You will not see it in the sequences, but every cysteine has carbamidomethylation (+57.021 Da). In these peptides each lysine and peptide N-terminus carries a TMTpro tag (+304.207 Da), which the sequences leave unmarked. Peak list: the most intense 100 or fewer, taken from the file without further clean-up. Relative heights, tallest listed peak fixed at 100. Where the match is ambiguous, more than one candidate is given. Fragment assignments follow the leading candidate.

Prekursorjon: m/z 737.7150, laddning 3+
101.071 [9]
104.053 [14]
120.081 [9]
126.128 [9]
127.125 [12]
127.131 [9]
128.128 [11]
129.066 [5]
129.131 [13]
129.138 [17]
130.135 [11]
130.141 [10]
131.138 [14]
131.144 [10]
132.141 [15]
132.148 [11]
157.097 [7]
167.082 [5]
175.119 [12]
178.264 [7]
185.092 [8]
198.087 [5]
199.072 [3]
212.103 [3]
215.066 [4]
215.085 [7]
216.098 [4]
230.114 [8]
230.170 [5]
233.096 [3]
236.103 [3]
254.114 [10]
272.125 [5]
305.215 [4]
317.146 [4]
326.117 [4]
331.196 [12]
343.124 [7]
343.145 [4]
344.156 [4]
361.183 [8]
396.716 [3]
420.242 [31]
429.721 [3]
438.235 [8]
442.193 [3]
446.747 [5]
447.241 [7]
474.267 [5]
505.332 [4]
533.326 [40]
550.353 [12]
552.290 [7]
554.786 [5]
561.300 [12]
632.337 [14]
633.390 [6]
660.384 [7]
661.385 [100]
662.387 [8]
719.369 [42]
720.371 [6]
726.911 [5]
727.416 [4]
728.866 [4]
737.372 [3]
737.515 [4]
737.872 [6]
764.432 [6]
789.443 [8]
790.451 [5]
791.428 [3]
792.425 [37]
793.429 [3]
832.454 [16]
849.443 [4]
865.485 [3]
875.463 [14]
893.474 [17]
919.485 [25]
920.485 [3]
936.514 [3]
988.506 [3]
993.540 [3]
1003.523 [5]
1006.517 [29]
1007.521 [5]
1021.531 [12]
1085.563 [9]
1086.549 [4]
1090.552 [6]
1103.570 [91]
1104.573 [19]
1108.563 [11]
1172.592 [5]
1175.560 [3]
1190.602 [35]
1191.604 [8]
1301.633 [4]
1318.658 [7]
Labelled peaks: 175.119 is y1 +R, 361.183 is y3 +GE, 474.267 is y4 +L, 561.300 is y5 +S, 632.337 is y6 +A, 719.369 is y7 +S, 832.454 is y8 +L, 919.485 is y9 +S, 1006.517 is y10 +S, 1103.570 is y11 +P, 552.290 is y11^2, 1190.602 is y12 +S, 1318.658 is y13 +Q, 420.242 is b1 +D, 533.326 is b2 +I, 661.385 is b3 +Q, 792.425 is b4 +M, 893.474 is b5 +T, 1021.531 is b6 +Q, 1108.563 is b7 +S, 344.156 is y3-17, 988.506 is y10-18, 1085.563 is y11-18, 1086.549 is y11-17, 1172.592 is y12-18, 1301.633 is y13-17, 875.463 is b5-18, 1003.523 is b6-18, 1090.552 is b7-18, 505.332 is a2, 633.390 is a3, 764.432 is a4, 993.540 is a6, 157.097 is int. SP-28, 167.082 is int. SP-18, 185.092 is int. SP, 198.087 is int. QS-18, 212.103 is int. TQ-18, 215.085 is int. MT-18, 216.098 is int. QS, 230.114 is int. TQ, 233.096 is int. MT, 254.114 is int. SPS-18, 272.125 is int. SPS, 317.146 is int. TQS, 101.071 is imm. Q, 104.053 is imm. M, 305.215 is intact tag, 126.128 is reporter, 127.125 is reporter, 127.131 is reporter, 128.128 is reporter, 129.131 is reporter, 129.138 is reporter, 130.135 is reporter, 130.141 is reporter, 131.138 is reporter, 131.144 is reporter, 132.141 is reporter, 132.148 is reporter, 662.387 is b3+i, 720.371 is y7+i, 793.429 is b4+i, 920.485 is y9+i, 1007.521 is y10+i, 1104.573 is y11+i, 1191.604 is y12+i
Best match: DIQMTQSPSSLSASLGER 0.99
Formula: C85[13C]7H156N24[15N]2O34S
Calculated monoisotopic mass: 2210.1174 Da
Error: +2.6 ppm
Share of listed intensity explained: 84%
Cleavages seen: 16 of 17
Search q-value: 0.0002
Precursor neutral mass: 2210.123 Da
Residues whose order the peaks leave open: G16-E17

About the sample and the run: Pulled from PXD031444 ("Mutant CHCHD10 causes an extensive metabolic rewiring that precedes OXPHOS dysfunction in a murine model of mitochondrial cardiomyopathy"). The sample was prepared from Mus musculus. The sample: material: heart. The peptides come from proteins digested with trypsin. MS2 spectra: HCD, acquired on Orbitrap Fusion Lumos.